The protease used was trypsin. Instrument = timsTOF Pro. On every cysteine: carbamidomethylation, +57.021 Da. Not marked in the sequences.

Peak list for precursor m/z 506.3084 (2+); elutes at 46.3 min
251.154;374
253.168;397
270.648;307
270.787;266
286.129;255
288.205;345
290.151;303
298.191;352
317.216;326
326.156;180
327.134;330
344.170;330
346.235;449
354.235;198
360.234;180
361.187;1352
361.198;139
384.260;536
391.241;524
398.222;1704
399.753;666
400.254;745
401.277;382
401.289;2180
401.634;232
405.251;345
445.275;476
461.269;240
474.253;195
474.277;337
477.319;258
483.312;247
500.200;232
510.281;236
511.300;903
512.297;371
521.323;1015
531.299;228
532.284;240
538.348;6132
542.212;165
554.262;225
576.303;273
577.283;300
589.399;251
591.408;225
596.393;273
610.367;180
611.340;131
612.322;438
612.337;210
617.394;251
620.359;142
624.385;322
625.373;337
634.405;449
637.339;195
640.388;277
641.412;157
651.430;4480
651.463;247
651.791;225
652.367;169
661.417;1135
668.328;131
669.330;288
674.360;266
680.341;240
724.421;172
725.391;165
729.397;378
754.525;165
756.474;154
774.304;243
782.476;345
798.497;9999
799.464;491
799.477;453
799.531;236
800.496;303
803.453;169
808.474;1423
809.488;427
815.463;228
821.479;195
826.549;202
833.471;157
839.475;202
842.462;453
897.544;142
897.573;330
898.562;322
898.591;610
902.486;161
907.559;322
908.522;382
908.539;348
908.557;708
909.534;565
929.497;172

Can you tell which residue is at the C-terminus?
Arginine, i.e. R.

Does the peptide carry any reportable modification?
No, none.

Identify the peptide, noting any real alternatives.
#1 NVFLHILR [near certain]

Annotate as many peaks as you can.
y6+ 798.50, y4+ 538.35, y5+ 651.43, y3+ 401.29, internal FLH 398.22, b3+ 361.19, y4-NH3+ 521.32, y6++ 399.75, y3-NH3+ 384.26, y6-NH3++ 391.24, y5-NH3+ 634.41, internal LH 251.15, y2+ 288.21, b4+ 474.28, y7+ 897.57, internal LHIL 477.32, b6+ 724.42, b5+ 611.34

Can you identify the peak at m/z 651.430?
The ion observed at m/z 651.430 is y5+. It represents the last 5 residues (LHILR), charge 1+.

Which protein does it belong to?
Ubiquitin carboxyl-terminal hydrolase (EDS130_LOCUS7175, A0A815RV18, Adineta ricciae), residues 61 to 68; number of other genes with the same peptide: 14.